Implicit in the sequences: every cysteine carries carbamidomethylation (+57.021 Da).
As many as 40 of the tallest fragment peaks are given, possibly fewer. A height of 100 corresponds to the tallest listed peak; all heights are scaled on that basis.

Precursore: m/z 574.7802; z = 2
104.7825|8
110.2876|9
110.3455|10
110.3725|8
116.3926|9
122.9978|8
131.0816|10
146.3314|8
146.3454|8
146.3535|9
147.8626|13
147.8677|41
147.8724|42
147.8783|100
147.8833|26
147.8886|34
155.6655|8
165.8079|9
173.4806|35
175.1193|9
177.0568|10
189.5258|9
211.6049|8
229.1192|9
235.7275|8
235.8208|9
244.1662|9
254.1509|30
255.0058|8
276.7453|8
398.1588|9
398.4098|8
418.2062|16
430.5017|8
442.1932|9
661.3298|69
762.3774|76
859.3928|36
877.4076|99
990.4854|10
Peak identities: 175.1193: y(1) +R | 418.2062: y(3) +QD | 661.3298: y(6) +SGV | 762.3774: y(7) +T | 877.4076: y(8) +D | 990.4854: y(9) +L | 859.3928: y(8)-H2O | 254.1509: b(3)-H2O | 131.0816: a(2) | 244.1662: a(3) | 229.1192: internal-LD
Candidates:
1. GTLDTSGVQDR (prob. 99%)
Chemical formula: C45H77N15O20
Monoisotopic mass: 1147.5469 Da
Mass error: -0.9 ppm
Bonds covered: 6 of 10
Protein: Small ribosomal subunit protein uS12 (rpsL, Q72CI5)
Organism: Nitratidesulfovibrio vulgaris
Order not fixed by the main ion series: G1-T2, S6-V8, Q9-D10

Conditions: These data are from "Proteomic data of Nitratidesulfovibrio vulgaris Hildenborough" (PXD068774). Sample: Nitratidesulfovibrio vulgaris str. Hildenborough. The sample: strain: Hildenborough DSM 644; material: whole cell pellet; treatment: no sulfamethoxazole; dose: 0 µM; medium: hydrogen, acetate, sulfate; time: day 31, late stationary phase; extract: tryptic digest of crude extract. Enzymatic digestion was performed using trypsin. Data were collected with HCD fragmentation on Orbitrap Fusion.